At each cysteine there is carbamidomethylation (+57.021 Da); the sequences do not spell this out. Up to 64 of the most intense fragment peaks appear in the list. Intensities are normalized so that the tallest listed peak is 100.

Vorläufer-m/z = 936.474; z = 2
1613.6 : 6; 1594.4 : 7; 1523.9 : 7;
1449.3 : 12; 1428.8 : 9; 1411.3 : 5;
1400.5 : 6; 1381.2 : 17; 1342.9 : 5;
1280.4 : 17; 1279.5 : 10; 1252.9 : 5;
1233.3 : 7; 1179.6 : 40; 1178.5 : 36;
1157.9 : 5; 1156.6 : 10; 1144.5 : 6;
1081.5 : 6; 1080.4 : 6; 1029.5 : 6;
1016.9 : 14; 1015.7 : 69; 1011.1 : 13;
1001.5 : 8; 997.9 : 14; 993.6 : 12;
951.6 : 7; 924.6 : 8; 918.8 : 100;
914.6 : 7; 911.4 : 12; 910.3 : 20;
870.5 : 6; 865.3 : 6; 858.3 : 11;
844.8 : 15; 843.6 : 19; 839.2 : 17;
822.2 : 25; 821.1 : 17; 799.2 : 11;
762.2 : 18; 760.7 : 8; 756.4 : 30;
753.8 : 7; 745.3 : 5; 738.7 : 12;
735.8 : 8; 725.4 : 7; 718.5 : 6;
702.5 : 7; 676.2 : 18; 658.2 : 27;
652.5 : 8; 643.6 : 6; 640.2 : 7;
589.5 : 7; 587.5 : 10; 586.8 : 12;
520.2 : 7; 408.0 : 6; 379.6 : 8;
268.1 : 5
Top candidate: EFGGSDTYATSGILAAALK (probable, 90%)
Mods: none | Elemental formula: C83H130N20O29 | Calculated monoisotopic mass: 1870.9313 Da | Intensity explained: 30% | From protein: Electron transfer flavoprotein small subunit (acrB_2, A0A136WBL4) | Location: 88-106 | Neutral mass: 1870.933 Da
Assigned peaks: 1015.7 y11; 1178.5 y12; 756.4 y8; 910.3 b9-H2O; 843.6 y9; 676.2 b7-H2O; 839.2 b8-H2O; 911.4 b9-H2O 13C; 738.7 y8-H2O; 1279.5 y13; 1001.5 a10; 1523.9 b16-H2O; 1029.5 b10

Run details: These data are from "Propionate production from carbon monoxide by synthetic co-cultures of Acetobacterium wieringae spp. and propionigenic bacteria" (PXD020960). Species in the dataset: Acetobacterium wieringae and Anaerotignum neopropionicum DSM 3847. Sample conditions: strain: Acetobacterium wieringae strain JM + Anaerotignum neopropionicum DSM 3847; material: cell pellet; treatment: carbon monoxide with 20 mM acetate; medium: basal medium with 1 mM formate, 0.1 g/L yeast extract, 20 mM acetate, CO/N2/CO2 (50:30:20) headspace; time: day 15; extract: SDS lysate, in-gel trypsin digest; fraction: gel slice 2. Protease: trypsin. Acquired on LTQ Orbitrap with CID. Low-resolution MS/MS; allow 0.5 m/z on fragment masses.